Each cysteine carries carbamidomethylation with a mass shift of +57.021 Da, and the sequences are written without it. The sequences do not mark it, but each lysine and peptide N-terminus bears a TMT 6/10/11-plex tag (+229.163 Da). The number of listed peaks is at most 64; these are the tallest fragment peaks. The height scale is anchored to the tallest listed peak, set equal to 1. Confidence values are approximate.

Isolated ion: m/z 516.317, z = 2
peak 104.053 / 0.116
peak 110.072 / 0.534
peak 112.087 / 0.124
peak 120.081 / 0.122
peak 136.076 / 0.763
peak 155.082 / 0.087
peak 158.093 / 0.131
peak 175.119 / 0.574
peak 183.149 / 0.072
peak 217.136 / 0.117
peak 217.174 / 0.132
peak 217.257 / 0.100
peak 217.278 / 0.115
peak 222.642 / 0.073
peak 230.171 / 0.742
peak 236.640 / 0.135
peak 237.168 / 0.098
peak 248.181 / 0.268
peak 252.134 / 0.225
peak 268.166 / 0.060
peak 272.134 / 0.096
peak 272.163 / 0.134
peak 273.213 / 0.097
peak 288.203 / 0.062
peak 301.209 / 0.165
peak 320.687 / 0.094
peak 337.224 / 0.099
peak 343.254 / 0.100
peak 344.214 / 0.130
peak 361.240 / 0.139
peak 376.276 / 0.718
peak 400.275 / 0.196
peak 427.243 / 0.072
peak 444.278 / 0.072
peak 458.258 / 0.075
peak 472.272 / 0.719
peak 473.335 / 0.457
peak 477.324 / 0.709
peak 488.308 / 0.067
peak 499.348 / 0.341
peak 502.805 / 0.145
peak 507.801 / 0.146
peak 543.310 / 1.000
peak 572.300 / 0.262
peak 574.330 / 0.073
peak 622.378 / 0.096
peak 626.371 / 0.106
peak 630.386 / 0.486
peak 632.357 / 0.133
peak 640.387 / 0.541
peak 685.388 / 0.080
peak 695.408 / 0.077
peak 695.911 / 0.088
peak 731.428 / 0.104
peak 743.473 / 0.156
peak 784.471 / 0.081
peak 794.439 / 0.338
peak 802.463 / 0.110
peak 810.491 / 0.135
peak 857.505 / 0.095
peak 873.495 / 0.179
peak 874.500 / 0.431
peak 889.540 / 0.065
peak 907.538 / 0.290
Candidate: AVVMLNR (99%)
Mods: only the fixed ones | Intensity explained: 26% | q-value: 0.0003 | Protein: Tyrosine-protein phosphatase non-receptor type 2 (Ptpn2, P35233) | Protein's organism: Rattus norvegicus
Fragment assignments:
- imm M, 104.05
- imm R-17, 112.09
- y1-17, 158.09
- y1, 175.12
- tag ion, 230.17
- y2-17, 272.13
- a1, 273.21
- b1, 301.21
- b2, 400.28
- b3, 499.35
- p-17^2+, 507.80
- b4, 630.39
- y5, 632.36
- y6, 731.43
- b5, 743.47
- b6, 857.51
Likely interfering peptide: NQAPPGLYTK (3+), giving y1 376.28, b2 472.27, y2 477.32, b3 543.31, y3 640.39, b6 794.44, y5 810.49

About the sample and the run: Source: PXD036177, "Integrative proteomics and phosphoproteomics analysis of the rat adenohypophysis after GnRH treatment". The sample originates from Rattus norvegicus. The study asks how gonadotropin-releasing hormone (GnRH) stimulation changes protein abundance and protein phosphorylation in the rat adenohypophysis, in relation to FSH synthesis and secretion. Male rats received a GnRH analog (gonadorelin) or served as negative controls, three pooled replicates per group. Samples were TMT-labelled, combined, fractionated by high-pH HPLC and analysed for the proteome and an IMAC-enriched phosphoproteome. The enzyme used for digestion was trypsin. Fragmentation: HCD; instrument: Q Exactive HF.